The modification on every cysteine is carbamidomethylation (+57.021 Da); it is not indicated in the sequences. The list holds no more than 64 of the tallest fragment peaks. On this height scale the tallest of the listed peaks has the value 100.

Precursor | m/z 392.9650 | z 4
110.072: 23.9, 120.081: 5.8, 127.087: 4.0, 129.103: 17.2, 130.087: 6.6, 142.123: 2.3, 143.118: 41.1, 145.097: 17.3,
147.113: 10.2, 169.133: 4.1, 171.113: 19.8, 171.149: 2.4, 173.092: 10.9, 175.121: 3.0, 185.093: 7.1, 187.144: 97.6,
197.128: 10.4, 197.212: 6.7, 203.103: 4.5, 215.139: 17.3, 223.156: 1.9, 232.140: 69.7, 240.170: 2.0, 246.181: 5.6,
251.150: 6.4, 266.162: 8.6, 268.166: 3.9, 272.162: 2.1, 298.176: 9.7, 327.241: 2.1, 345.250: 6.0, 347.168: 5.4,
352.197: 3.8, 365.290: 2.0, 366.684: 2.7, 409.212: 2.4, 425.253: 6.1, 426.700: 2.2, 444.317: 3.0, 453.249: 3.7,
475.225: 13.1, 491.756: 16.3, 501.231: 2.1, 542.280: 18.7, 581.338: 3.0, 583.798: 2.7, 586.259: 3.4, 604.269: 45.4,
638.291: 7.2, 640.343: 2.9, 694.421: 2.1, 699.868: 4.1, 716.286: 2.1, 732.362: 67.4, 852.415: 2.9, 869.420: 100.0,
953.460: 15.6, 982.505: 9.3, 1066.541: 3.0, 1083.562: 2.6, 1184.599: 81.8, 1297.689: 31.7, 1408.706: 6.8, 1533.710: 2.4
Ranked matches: {"VATLTTLHKEQDGR": "99%"}
Modifications: none
Chemical formula: C66H113N21O23
Theoretical neutral mass: 1567.8318 Da
Intensity explained: 83%
Bond coverage: 12 of 13
Source protein: M protein repeat protein (SMACR_04017, A0A8S8ZKF5)
Organism: Sordaria macrospora
Neutral mass: 1567.831 Da
Stretches of unproven order: V1-A2
Labelled peaks:
110.072: 23.9 [immonium H], 120.081: 5.8 [unassigned], 127.087: 4.0 [unassigned], 129.103: 17.2 [unassigned], 130.087: 6.6 [unassigned], 142.123: 2.3 [unassigned], 143.118: 41.1 [a2], 145.097: 17.3 [AT-CO internal],
147.113: 10.2 [unassigned], 169.133: 4.1 [unassigned], 171.113: 19.8 [b2], 171.149: 2.4 [unassigned], 173.092: 10.9 [AT internal], 175.121: 3.0 [y1], 185.093: 7.1 [TT-H2O internal], 187.144: 97.6 [TL-CO internal],
197.128: 10.4 [TL-H2O internal], 197.212: 6.7 [unassigned], 203.103: 4.5 [TT internal], 215.139: 17.3 [TL internal], 223.156: 1.9 [LH-CO internal], 232.140: 69.7 [y2], 240.170: 2.0 [unassigned], 246.181: 5.6 [unassigned],
251.150: 6.4 [LH internal], 266.162: 8.6 [HK internal], 268.166: 3.9 [unassigned], 272.162: 2.1 [b3], 298.176: 9.7 [unassigned], 327.241: 2.1 [unassigned], 345.250: 6.0 [unassigned], 347.168: 5.4 [y3],
352.197: 3.8 [TLH internal], 365.290: 2.0 [unassigned], 366.684: 2.7 [y6(2+)], 409.212: 2.4 [unassigned], 425.253: 6.1 [unassigned], 426.700: 2.2 [y7-NH3(2+)], 444.317: 3.0 [unassigned], 453.249: 3.7 [unassigned],
475.225: 13.1 [y4], 491.756: 16.3 [y8(2+)], 501.231: 2.1 [KEQD internal], 542.280: 18.7 [y9(2+)], 581.338: 3.0 [unassigned], 583.798: 2.7 [y10-H2O(2+)], 586.259: 3.4 [y5-H2O], 604.269: 45.4 [y5],
638.291: 7.2 [unassigned], 640.343: 2.9 [y11-H2O(2+)], 694.421: 2.1 [unassigned], 699.868: 4.1 [y12(2+)], 716.286: 2.1 [unassigned], 732.362: 67.4 [y6], 852.415: 2.9 [unassigned], 869.420: 100.0 [y7],
953.460: 15.6 [unassigned], 982.505: 9.3 [y8], 1066.541: 3.0 [unassigned], 1083.562: 2.6 [y9], 1184.599: 81.8 [y10], 1297.689: 31.7 [y11], 1408.706: 6.8 [unassigned], 1533.710: 2.4 [unassigned]

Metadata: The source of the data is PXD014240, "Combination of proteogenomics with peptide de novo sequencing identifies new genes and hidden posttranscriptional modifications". The sample originates from Sordaria macrospora. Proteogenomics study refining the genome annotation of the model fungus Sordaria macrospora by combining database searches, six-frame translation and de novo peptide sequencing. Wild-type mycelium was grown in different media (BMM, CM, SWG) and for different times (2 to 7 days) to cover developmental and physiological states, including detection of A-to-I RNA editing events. Proteins were subjected to digestion with trypsin.